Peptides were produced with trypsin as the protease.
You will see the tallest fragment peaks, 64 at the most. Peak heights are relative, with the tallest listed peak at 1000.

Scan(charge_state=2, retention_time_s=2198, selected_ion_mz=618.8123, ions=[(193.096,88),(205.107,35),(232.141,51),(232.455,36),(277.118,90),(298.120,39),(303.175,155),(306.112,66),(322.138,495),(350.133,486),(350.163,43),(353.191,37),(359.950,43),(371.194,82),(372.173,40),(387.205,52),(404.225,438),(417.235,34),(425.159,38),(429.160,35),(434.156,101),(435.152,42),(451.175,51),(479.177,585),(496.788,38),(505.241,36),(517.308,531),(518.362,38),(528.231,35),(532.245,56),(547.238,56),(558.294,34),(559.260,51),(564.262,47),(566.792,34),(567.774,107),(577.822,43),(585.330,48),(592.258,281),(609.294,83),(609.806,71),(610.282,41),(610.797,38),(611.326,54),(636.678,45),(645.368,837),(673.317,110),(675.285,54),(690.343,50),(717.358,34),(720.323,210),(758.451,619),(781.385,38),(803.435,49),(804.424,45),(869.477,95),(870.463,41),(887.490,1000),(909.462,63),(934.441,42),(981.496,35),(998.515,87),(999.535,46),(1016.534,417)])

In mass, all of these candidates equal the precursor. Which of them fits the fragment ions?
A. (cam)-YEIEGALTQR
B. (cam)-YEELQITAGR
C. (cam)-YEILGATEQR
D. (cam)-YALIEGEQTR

The peptide is (cam)-YEELQITAGR (B). Match counts for b and y ions: 10 for A, 13 for B, 5 for C and 2 for D.

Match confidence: probable, 90%
Annotation: 232.141 y2, 303.175 y3, 404.225 y4, 517.308 y5, 645.368 y6, 758.451 y7, 887.490 y8, 1016.534 y9, 350.133 b2, 479.177 b3, 592.258 b4, 720.323 b5, 934.441 b7, 869.477 y8-H2O, 870.463 y8-NH3, 998.515 y9-H2O, 193.096 a1, 322.138 a2, 451.175 a3, 564.262 a4, 609.806 precursor-H2O++, 371.194 internal ELQ, 372.173 internal EEL